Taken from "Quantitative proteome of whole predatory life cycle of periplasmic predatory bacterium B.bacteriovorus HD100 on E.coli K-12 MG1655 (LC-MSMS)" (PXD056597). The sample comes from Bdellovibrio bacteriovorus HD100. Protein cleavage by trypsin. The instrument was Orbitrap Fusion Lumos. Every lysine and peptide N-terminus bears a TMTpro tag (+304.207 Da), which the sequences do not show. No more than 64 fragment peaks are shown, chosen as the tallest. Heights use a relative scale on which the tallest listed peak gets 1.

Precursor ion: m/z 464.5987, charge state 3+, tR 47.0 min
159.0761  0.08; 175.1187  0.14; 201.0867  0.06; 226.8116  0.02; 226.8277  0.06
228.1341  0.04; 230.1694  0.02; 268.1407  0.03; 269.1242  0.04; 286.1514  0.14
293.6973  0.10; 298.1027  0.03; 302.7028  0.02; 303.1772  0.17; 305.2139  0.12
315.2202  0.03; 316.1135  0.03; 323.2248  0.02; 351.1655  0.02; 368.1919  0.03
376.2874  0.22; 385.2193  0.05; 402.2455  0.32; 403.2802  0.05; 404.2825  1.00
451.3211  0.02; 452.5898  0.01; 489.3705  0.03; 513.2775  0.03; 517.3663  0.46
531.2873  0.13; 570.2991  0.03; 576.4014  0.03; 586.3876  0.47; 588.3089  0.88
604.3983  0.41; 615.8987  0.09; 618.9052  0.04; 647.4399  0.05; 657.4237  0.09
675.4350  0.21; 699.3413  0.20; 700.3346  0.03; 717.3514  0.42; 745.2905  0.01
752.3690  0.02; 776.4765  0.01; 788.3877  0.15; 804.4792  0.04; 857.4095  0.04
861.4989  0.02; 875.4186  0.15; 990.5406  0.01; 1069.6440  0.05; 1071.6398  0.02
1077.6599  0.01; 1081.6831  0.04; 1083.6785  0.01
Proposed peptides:
- VISAEGEVQR, probability 0.99
Molecular formula: C53[13C]7H103N15[15N]2O20
Calculated monoisotopic mass: 1390.7741 Da
Share of listed intensity explained: 88%
Bond coverage: 9 of 9
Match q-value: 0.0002
Protein match: Band 7 protein (Bd2304, Q6MKS9)
Protein positions: 184-193
Protein's organism: Bdellovibrio bacteriovorus
Fragment assignments: y_1 at 175.1187, y_2 at 303.1772, y_3 at 402.2455, y_4 at 531.2873, y_5 at 588.3089, y_6 at 717.3514, y_7 at 788.3877, y_8 at 875.4186, b_1 at 404.2825, b_2 at 517.3663, b_3 at 604.3983, b_4 at 675.4350, b_5 at 804.4792, b_6 at 861.4989, b_7 at 990.5406, y_2-NH3 at 286.1514, y_3-NH3 at 385.2193, y_4-H2O at 513.2775, y_5-H2O at 570.2991, y_6-H2O at 699.3413, y_8-H2O at 857.4095, b_3-H2O at 586.3876, b_4-H2O at 657.4237, a_1 at 376.2874, a_2 at 489.3705, a_3 at 576.4014, a_4 at 647.4399, int SA at 159.0761, int AE at 201.0867, int VQ at 228.1341, int EGE-H2O at 298.1027, int EGE at 316.1135, intact tag at 305.2139